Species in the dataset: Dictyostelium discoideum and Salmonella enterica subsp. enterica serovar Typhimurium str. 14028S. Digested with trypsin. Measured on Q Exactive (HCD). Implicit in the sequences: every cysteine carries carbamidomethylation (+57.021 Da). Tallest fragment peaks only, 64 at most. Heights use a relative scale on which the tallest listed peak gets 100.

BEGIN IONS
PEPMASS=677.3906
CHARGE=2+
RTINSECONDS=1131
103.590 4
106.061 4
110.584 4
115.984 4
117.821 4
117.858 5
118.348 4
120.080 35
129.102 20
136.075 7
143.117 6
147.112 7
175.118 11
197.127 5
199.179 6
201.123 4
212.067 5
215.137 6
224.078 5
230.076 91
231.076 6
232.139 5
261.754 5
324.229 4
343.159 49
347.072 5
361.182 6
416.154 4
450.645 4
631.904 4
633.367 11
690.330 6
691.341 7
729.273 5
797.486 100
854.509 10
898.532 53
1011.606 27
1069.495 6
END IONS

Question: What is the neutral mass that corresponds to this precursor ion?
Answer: First m/z − 1.00728, then × 2: 1352.767 Da.

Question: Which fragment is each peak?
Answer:
- y1 +R, 175.118
- y2 +G, 232.139
- y3 +E, 361.182
- y7, 797.486
- y8 +T, 898.532
- y9 +L, 1011.606
- b2 +DN, 230.076
- b3 +L, 343.159
- b2-H2O, 212.067
- internal LT-H2O, 197.127
- internal LT, 215.137
- internal PII, 324.229

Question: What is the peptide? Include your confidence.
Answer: DNLLTPIIIEGR (confident)

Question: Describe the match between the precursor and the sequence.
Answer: The calculated m/z is 677.3905, so the error is +0.2 ppm.

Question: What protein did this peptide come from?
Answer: Protein CRAC (dagA, P35401, Dictyostelium discoideum), residues 642 to 653.

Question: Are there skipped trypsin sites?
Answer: Zero missed sites.